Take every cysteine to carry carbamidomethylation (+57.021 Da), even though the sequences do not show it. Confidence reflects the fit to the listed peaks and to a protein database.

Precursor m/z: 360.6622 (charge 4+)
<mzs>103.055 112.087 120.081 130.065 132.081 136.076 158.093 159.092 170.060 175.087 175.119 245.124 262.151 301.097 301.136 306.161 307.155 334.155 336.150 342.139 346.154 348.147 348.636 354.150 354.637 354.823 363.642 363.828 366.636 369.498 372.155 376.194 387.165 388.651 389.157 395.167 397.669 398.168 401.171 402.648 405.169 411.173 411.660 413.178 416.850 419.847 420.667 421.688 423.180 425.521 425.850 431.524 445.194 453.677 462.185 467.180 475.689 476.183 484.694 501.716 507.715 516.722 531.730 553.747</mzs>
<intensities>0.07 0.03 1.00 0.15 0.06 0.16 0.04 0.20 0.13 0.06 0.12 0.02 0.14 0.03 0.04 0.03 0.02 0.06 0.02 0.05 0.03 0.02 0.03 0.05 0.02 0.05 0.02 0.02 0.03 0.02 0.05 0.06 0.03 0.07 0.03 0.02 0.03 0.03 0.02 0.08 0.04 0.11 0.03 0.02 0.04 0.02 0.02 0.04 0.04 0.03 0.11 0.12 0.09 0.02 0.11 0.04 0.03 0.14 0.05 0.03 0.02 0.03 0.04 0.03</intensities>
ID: FWTYVSEINSR with a calcium ion in place of two protons (+37.947 Da) (unlocalised)
How sure: very likely, 90%
Close rivals: none
Neutral mass: 1438.620 Da
Ion assignments:
m/z 112.09: immonium R-NH3
m/z 120.08: immonium F
m/z 136.08: immonium Y
m/z 158.09: y1-NH3
m/z 159.09: immonium W
m/z 175.12: y1
m/z 245.12: y2-NH3
m/z 262.15: y2
m/z 306.16: a2
m/z 334.16: b2
m/z 363.64: y6-NH3²⁺
m/z 372.16: y6²⁺
m/z 376.19: y3
m/z 413.18: y7-NH3²⁺
m/z 421.69: y7²⁺
m/z 467.18: internal-VSE[Cation:Ca]I
m/z 553.75: y9²⁺

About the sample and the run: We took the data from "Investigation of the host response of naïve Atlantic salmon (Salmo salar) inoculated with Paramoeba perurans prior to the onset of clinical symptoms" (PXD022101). The analysed material came from Salmo salar. Sample details: material: blood serum. Proteins were proteolysed with trypsin. The spectra come from Q Exactive, and fragmentation was by HCD.